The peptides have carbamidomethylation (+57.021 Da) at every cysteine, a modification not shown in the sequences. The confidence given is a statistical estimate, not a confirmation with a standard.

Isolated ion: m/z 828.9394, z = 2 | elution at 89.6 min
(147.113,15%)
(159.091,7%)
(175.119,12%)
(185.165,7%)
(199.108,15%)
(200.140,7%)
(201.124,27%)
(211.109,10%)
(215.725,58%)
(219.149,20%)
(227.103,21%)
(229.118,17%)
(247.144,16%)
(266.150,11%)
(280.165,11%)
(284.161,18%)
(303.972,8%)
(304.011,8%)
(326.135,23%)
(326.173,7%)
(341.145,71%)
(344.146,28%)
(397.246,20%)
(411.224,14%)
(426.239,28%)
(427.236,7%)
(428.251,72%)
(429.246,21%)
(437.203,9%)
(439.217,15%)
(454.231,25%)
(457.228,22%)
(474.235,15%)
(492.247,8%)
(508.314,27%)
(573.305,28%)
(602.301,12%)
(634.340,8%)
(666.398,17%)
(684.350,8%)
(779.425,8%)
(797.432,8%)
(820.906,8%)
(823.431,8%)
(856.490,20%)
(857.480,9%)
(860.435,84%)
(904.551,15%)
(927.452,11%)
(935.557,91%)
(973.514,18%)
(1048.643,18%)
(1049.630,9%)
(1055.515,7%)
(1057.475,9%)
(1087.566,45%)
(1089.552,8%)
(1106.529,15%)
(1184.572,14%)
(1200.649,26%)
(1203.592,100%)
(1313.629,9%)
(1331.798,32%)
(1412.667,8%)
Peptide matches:
1. EVDILNLPESELSAK - 99%
PTMs: none | Precursor error: +1.5 ppm | From protein: AT-rich interactive domain-containing protein 4A (ARID4A, E1BGK1) | Position in protein: 231-245 | Observed mass: 1655.864 Da | Residues the ladder does not order: E1-V2, P8-E9, S10-A14
Assignments:
147.113	y1
200.140	y2-H2O
201.124	a2
211.109	b2-H2O
229.118	b2
326.135	b3-H2O
344.146	b3
439.217	b4-H2O
454.231	NLPE internal
457.228	b4
634.340	y6
684.350	b6
779.425	b7-H2O
797.432	b7
860.435	y8
973.514	y9
1087.566	y10
1200.649	y11

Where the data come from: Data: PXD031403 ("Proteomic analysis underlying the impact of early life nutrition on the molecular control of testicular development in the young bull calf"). Derived from Bos taurus. Conditions of this sample: material: testes parenchyma. Digestion was done with trypsin. Setup: Q Exactive, HCD.